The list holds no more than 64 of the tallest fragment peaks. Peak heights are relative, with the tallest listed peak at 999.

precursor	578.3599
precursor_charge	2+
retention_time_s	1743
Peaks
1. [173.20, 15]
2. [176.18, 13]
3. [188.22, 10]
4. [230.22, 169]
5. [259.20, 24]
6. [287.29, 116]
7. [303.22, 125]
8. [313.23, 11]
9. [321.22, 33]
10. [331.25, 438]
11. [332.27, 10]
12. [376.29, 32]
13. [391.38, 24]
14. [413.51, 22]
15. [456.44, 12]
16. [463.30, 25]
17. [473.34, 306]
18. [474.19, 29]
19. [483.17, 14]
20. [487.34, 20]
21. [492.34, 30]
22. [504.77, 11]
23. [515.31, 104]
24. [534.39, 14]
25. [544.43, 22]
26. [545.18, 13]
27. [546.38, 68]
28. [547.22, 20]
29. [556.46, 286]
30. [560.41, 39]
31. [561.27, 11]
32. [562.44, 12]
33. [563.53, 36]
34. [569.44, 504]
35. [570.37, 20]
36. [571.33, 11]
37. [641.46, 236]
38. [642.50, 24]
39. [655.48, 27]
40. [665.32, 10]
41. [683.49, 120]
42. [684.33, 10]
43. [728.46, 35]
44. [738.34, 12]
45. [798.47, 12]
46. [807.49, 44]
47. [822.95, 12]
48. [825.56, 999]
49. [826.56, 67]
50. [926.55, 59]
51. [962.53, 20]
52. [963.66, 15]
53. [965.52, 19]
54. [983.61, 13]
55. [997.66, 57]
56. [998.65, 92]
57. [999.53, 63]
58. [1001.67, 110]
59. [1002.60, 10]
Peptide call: [+229.1629]-TPSPAPK[+229.1629]
Estimated probability: 99%
Modifications: a TMT 6/10/11-plex tag on the N-terminus and a TMT 6/10/11-plex tag on K7
Theoretical neutral mass: 1154.7065 Da
Share of listed intensity explained: 68%
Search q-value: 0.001
Order not shown by the fragments: none
Explained peaks:
a1 303.22
y4²⁺ 321.22
b1 331.25
y1 376.29
y6²⁺ 413.51
y2 473.34
y2 iso1 474.19
a3 487.34
b3 515.31
y3 544.43
precursor-H2O²⁺ 569.44
y4 641.46
y4 iso1 642.50
a5 655.48
b5 683.49
b5 iso1 684.33
y5 728.46
y6-H2O 807.49
y6 825.56
y6 iso1 826.56

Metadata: The biological source of the sample is Homo sapiens. Conditions of this sample: fraction: 2. The enzyme used for digestion was trypsin. Spectra were acquired by CID fragmentation; the instrument was Orbitrap Fusion Lumos. MS2 resolution: low (0.5 m/z tolerance).